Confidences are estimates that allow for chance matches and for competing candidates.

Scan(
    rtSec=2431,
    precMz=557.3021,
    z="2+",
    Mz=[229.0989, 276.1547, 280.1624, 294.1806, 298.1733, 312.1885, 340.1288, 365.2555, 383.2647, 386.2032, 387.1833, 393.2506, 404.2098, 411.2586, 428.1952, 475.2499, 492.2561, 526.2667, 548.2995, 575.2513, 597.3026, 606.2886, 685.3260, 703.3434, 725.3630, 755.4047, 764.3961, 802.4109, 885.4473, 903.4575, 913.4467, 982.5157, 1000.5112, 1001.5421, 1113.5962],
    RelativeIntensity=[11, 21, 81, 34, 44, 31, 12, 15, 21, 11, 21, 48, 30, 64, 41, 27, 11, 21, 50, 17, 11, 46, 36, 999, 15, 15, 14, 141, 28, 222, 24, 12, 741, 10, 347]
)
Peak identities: 703.3434 y6, 1000.5112 y9, 1113.5962 precursor, 903.4575 y8, 802.4109 y7, 280.1624 int. PTV-H2O, 411.2586 b4, 548.2995 precursor-H2O 2+, 393.2506 b4-H2O, 606.2886 y5, 298.1733 int. PTV, 428.1952 int. PMAQ, 685.3260 y6-H2O, 294.1806 b3-H2O, 312.1885 b3, 404.2098 y3, 885.4473 y8-H2O, 475.2499 y4, 383.2647 a4, 387.1833 y3-NH3, 276.1547 y2, 526.2667 int. PTVPM, 229.0989 int. PM, 386.2032 y3-H2O, 597.3026 int. PTVPMA
Peptide matches: {"IPTVPMAQEK": "firm"}
PTMs: none
Elemental formula: C49H84N12O15S
Calculated monoisotopic mass: 1112.5900 Da
Precursor mass error: -0.3 ppm
Intensity explained: 96%
Bond coverage: 8 of 9
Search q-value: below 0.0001
Protein: Starch-binding associating with outer membrane (SAMN05444388_102377, A0A1M5J402)
Protein positions: 125-134
Taxon: Flavobacterium johnsoniae
Stretches of unproven order: E9-K10

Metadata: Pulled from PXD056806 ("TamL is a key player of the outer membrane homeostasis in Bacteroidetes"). Sampled organism(s): Flavobacterium johnsoniae. Sample details: medium: CYE medium. Digest: trypsin. Instrument used: timsTOF Pro.